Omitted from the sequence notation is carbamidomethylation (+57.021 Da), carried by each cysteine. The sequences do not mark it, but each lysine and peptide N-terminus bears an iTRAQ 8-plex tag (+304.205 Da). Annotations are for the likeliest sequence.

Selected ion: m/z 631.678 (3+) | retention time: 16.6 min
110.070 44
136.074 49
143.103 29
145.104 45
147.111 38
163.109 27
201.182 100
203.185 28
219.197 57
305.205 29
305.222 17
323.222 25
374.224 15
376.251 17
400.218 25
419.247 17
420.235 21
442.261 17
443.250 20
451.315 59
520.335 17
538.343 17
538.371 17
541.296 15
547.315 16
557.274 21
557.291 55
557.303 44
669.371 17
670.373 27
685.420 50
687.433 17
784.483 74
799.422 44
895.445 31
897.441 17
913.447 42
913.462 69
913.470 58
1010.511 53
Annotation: 784.483 [y4] | 451.315 [y1] | 913.470 [b5] | 1010.511 [b6] | 685.420 [y3] | 557.303 [b2] | 110.070 [imm H] | 799.422 [b4] | 895.445 [b5-H2O] | 670.373 [b3] | 400.218 [b4(2+)] | 669.371 [b9-H2O(2+)] | 538.343 [y2] | 442.261 [b1] | 520.335 [y2-H2O]
Plausible peptides:
* HDLENPVVFSK - 99%
PTMs: only the fixed ones
Theoretical neutral mass: 1892.0617 Da
Matched intensity: 42%
Bond coverage: 10 of 10
Neutral mass: 1892.012 Da

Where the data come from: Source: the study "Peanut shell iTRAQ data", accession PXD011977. Sampled organism(s): Arachis hypogaea. Recorded for this sample: run type: fraction series; material: shell; extract: high-pH reversed-phase peptide fraction; itraq channels: mixed treatment conditions. Protein digestion was performed with trypsin. Spectra from TripleTOF 5600.